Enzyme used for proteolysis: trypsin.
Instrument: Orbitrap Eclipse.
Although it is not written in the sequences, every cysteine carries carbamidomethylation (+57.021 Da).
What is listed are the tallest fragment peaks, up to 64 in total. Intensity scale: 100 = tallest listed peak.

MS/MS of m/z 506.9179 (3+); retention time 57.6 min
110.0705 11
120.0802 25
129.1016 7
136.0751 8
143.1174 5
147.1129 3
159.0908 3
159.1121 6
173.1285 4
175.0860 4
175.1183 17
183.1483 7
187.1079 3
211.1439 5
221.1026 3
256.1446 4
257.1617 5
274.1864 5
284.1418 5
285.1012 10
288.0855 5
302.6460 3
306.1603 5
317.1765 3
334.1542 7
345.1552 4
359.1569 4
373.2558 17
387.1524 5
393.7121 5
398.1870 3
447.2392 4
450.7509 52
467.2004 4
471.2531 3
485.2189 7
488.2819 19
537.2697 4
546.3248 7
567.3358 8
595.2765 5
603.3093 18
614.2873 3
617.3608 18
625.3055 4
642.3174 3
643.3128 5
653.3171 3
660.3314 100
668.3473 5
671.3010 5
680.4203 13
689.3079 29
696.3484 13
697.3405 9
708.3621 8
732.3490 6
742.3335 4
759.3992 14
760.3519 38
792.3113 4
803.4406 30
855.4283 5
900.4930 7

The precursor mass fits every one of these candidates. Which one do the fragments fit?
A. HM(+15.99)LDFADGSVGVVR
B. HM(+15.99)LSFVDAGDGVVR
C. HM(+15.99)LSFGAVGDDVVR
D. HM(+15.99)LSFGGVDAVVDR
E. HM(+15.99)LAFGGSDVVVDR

HM(+15.99)LSFGAVGDDVVR, choice C.

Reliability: 0.99
What each peak is: [(110.07, "H immonium"), (120.08, "F immonium"), (175.12, "y1"), (221.10, "b2-CH4SO"), (257.16, "y2-NH3"), (274.19, "y2"), (285.10, "b2"), (345.16, "b6++"), (373.26, "y3"), (387.15, "internal VGDD"), (398.19, "b3"), (471.25, "y4-NH3"), (485.22, "b4"), (488.28, "y4"), (603.31, "y5"), (625.31, "b6-CH4SO"), (642.32, "y6-H2O"), (660.33, "y6"), (671.30, "b6-H2O"), (689.31, "b6"), (696.35, "b7-CH4SO"), (732.35, "a7"), (742.33, "b7-H2O"), (759.40, "y7"), (760.35, "b7")]